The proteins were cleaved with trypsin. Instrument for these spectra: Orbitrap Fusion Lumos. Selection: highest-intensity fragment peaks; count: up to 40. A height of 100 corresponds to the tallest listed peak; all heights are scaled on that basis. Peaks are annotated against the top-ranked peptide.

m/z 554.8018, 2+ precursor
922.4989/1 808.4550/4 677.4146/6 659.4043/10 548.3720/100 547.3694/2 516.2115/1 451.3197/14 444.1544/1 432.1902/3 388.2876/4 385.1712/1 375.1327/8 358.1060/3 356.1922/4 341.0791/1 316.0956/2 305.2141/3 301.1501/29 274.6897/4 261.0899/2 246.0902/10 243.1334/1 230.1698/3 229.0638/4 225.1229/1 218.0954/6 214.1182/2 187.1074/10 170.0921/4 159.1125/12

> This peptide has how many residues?
The peptide has 7 residues.

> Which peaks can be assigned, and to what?
a2 (159.1125), b2 (187.1074), int(VN) (214.1182), int(NM-CO) (218.0954), int(NM) (246.0902), int(ME) (261.0899), b3 (301.1501), intact tag (305.2141), int(NME) (375.1327), b4 (432.1902), y1 (451.3197), y2 (548.3720), y3-H2O (659.4043), y3 (677.4146), y4 (808.4550), y5 (922.4989)

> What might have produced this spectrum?
SVNMEPK[TMTpro] 99%

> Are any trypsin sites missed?
Missed sites: 0.

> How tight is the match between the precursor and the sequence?
The theoretical m/z is 554.8032, which gives an error of -2.6 ppm.

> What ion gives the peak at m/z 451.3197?
The peak at m/z 451.3197 is y1: the last residue (K), charge 1+.